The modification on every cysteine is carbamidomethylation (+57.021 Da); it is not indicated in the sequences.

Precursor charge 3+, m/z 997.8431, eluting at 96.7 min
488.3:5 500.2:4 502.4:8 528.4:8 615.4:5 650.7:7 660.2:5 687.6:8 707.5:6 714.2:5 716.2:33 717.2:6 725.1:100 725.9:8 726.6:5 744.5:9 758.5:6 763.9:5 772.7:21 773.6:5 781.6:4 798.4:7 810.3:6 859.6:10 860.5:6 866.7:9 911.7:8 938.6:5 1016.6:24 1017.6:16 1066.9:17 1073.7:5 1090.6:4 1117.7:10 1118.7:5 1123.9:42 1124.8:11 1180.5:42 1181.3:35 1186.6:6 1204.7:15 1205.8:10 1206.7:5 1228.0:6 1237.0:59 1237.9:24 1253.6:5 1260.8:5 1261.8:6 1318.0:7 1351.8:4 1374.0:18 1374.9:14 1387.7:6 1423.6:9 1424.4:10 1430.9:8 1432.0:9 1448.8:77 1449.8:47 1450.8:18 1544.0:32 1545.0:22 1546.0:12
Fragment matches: y(4) = 488.3; b(5)-H2O = 502.4; b(6)-H2O = 615.4; b(12)²⁺ = 687.6; b(13)²⁺ = 716.2; y(12)²⁺ = 725.1; y(6)-H2O = 726.6; y(6) = 744.5; b(14)²⁺ or y(13)-H2O²⁺ = 772.7; y(13)²⁺ = 781.6; y(14)²⁺ = 810.3; y(7) = 859.6; y(15)²⁺ = 866.7; b(9) = 1016.6; b(9) iso1 = 1017.6; y(18)²⁺ = 1066.9; y(9) = 1117.7; y(9) iso1 = 1118.7; y(19)²⁺ = 1123.9; y(20)²⁺ = 1180.5; y(10)-H2O = 1186.6; y(10) = 1204.7; y(10) iso1 = 1205.8; y(21)²⁺ = 1237.0; b(11) = 1260.8; y(11) = 1351.8; b(24)²⁺ = 1374.0; b(25)²⁺ = 1423.6; b(13) = 1430.9; y(12) = 1448.8; y(12) iso1 = 1449.8; b(14) = 1544.0; b(14) iso1 = 1545.0
Top candidate: SMDSVIINRPFIGIPFSEEDQQEIVK
Match probability: 0.99
Formula: C133H211N33O43S | Monoisotopic mass: 2990.5059 Da | Precursor mass error: +0.5 ppm | Intensity explained: 72% | Protein's organism: Mesomycoplasma hyopneumoniae | Order not shown by the fragments: S1-V5, P10-F11, E23-I24

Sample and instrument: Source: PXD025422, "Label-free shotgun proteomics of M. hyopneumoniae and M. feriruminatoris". The study's record names Mesomycoplasma hyopneumoniae 232 and Mycoplasma feriruminatoris. Sample details: strain: 232; material: cells; medium: Hayflick medium without glucose with 0.5% sodium pyruvate; time: 48 h growth. The proteins underwent trypsin digestion. Fragmentation by CID; spectra measured on LTQ Orbitrap Velos. Fragment m/z values are accurate only to about 0.5.